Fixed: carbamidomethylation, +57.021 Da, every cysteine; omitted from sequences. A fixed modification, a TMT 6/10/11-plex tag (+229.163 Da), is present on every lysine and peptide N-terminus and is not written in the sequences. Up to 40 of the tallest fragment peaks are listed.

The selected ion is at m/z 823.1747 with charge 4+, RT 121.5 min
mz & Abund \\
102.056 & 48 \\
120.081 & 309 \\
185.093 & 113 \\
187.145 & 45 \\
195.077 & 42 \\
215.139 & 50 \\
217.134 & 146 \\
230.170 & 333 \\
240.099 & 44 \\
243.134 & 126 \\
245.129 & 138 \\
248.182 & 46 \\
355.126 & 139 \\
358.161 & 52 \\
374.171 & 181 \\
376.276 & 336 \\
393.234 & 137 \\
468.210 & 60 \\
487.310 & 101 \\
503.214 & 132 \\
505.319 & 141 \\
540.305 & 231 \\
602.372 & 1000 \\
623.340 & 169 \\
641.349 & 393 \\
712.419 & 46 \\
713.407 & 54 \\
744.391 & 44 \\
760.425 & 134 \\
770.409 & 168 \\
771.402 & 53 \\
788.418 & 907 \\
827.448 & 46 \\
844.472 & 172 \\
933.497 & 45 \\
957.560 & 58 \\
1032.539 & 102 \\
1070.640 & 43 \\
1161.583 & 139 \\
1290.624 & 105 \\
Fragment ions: 376.276 y(1), 505.319 y(2), 602.372 y(3), 844.472 y(5), 957.560 y(6), 1070.640 y(7), 393.234 b(1), 540.305 b(2), 641.349 b(3), 788.418 b(4), 1032.539 b(6), 1161.583 b(7), 1290.624 b(8), 487.310 y(2)-H2O, 712.419 y(4)-H2O, 713.407 y(4)-NH3, 827.448 y(5)-NH3, 623.340 b(3)-H2O, 770.409 b(4)-H2O, 760.425 a(4), 187.145 int TL-CO, 215.139 int TL, 217.134 int FP-CO, 243.134 int LE, 245.129 int FP, 358.161 int DLE, 374.171 int PFE, 503.214 int PFEE, 102.056 imm E, 120.081 imm F, 230.170 cleaved tag
Candidate: YFTFPFEETTLEQDLELINQPEK
Match confidence: firm, 99%
PTMs: only the fixed ones; Molecular formula: C147[13C]8H231N29[15N]2O47; Theoretical neutral mass: 3288.6848 Da; Precursor error: -4.6 ppm; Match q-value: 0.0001; Taxon: Danio rerio; Neutral mass: 3288.670 Da; Order not shown by the fragments: P5-F6, T9-E16, N19-Q20

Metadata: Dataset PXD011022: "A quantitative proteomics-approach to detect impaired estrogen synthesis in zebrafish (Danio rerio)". Sampled organism(s): Danio rerio. The sample: material: liver; time: 21 days exposure. Digestion: trypsin. Mass spectrometer: Q Exactive.